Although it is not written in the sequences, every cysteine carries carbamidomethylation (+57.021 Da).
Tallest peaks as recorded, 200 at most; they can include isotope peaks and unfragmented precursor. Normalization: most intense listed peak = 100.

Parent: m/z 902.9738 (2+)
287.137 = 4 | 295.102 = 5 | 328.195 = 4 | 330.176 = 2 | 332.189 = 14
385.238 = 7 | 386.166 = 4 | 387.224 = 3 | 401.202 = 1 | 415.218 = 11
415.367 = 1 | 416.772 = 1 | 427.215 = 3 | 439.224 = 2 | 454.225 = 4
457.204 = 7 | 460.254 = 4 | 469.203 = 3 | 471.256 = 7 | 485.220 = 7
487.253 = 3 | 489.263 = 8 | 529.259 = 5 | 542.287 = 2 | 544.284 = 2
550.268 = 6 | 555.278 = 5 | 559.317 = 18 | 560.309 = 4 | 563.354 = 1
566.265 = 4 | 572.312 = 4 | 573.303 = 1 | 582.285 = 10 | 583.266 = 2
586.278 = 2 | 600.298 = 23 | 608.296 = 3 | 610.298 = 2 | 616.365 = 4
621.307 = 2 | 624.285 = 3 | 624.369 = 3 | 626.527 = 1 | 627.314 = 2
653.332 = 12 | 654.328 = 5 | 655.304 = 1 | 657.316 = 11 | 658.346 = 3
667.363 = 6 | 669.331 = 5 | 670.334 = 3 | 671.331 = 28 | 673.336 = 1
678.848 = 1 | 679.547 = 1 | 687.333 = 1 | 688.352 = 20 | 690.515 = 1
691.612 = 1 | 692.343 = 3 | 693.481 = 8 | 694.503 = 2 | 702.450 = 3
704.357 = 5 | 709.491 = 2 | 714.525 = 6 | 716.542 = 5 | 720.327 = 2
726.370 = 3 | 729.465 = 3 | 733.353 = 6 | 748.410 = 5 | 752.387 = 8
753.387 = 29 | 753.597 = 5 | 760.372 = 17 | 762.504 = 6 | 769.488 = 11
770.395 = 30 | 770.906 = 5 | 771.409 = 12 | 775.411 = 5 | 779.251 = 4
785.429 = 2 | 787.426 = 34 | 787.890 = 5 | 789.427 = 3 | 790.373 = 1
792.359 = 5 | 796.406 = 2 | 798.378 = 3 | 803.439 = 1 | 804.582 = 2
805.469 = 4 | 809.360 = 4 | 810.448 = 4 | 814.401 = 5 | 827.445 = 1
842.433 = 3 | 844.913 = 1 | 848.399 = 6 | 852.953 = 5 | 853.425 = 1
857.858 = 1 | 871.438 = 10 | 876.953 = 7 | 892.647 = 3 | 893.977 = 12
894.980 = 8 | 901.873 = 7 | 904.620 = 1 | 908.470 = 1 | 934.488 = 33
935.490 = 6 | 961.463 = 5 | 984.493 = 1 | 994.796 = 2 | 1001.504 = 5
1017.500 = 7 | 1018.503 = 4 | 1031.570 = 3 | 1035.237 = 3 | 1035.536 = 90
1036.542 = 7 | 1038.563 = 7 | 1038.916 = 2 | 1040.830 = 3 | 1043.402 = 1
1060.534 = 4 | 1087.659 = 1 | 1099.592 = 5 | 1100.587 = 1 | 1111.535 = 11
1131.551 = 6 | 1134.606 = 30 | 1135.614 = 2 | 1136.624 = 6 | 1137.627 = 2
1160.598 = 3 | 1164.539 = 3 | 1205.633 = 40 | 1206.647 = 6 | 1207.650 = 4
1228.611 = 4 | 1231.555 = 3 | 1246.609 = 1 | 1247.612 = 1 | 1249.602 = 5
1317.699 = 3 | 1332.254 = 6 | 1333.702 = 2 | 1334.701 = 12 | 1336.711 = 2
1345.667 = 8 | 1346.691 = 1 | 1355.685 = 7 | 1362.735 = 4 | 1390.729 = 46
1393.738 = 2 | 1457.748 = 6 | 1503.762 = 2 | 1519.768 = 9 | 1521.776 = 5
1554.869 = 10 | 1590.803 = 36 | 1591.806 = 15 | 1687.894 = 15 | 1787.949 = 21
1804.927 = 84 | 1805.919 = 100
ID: TLAEGQAVTFVEVQGQK
Conf.: confident
Modifications: none; Chemical formula: C79H129N21O27; Calculated monoisotopic mass: 1803.9367 Da; Error: -2.0 ppm; Share of listed intensity explained: 62%; Cleavages seen: 13 of 16; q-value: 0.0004; Observed mass: 1803.933 Da; Order taken from the database: T1-L2, G15-K17
Explained peaks: 332.189 -> y3 | 386.166 -> int AEGQ | 387.224 -> a4 | 415.218 -> b4 | 454.225 -> b5-H2O | 460.254 -> y4 | 542.287 -> y5-NH3 | 559.317 -> y5 | 582.285 -> b6-H2O | 583.266 -> b6-NH3 | 600.298 -> b6 | 653.332 -> b7-H2O | 658.346 -> y12-H2O++ | 667.363 -> y12++ | 671.331 -> b7 | 688.352 -> y6 | 752.387 -> b8-H2O | 753.387 -> b8-NH3 | 760.372 -> y14++ | 770.395 -> b8 | 787.426 -> y7 | 853.425 -> b9-H2O | 871.438 -> b9 | 893.977 -> parent-H2O++ | 934.488 -> y8 | 935.490 -> y8 M+1 | 1001.504 -> b10-NH3 | 1035.536 -> y9 | 1036.542 -> y9 M+1 | 1099.592 -> b11-H2O | 1100.587 -> b11-H2O M+1 | 1134.606 -> y10 | 1135.614 -> y10 M+1 | 1205.633 -> y11 | 1206.647 -> y11 M+1 | 1207.650 -> y11 M+2 | 1228.611 -> b12-H2O | 1246.609 -> b12 | 1247.612 -> b12 M+1 | 1317.699 -> a13 | 1333.702 -> y12 | 1345.667 -> b13 | 1390.729 -> y13 | 1519.768 -> y14 | 1590.803 -> y15 | 1591.806 -> y15 M+1 | 1804.927 -> parent | 1805.919 -> parent M+1

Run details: The protein sample was treated with trypsin for digestion. For these measurements the instrument was timsTOF Pro.